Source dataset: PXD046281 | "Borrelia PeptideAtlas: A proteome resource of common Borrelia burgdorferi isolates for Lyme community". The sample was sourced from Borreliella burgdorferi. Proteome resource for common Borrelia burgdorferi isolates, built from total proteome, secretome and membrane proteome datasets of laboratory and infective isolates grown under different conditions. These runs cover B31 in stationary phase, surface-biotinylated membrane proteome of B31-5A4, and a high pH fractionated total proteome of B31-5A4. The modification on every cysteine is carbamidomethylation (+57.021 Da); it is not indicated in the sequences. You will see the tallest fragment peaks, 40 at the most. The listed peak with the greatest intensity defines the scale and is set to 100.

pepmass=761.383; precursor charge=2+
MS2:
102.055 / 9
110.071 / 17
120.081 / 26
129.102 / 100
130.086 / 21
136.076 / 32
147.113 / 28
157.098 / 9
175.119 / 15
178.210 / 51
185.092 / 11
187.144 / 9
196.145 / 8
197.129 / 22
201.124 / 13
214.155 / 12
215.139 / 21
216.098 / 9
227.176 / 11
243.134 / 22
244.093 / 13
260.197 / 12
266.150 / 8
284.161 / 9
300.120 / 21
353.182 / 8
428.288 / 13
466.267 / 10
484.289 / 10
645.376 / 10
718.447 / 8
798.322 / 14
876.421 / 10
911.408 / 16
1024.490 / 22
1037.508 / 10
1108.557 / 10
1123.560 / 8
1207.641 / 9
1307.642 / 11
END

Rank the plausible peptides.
{"LTPSVIISFCNDR": "highly likely, 90%"}

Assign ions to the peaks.
120.081 imm. F | 175.119 y1 | 187.144 a2 | 197.129 b2-H2O | 215.139 b2 | 266.150 internal PSV-H2O | 284.161 internal PSV | 798.322 y6 | 911.408 y7 | 1024.490 y8 | 1123.560 y9 | 1307.642 y11

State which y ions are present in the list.
y1, y6, y7, y8, y9 and y11.

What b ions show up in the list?
b2.